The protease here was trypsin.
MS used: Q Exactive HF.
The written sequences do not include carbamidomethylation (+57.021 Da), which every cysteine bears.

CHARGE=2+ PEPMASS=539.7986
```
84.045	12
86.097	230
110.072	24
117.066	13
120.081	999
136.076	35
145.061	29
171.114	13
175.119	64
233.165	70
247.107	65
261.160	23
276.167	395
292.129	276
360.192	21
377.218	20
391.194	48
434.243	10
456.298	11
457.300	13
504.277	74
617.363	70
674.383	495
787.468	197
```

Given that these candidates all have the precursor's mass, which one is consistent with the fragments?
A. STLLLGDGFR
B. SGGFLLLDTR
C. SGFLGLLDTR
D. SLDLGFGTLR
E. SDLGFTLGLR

C. Ion types: b and y; matched: 1 for A, 6 for B, 9 for C, 1 for D and 1 for E.

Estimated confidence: high
Ion assignments:
120.081  immonium F
674.383  y6+
276.167  y2+
292.129  b3+
86.097  immonium L/I
787.468  y7+
504.277  y4+
617.363  y5+
233.165  FL-CO internal
175.119  y1+
391.194  y3+
145.061  b2+
261.160  FL internal
171.114  LG internal
117.066  a2+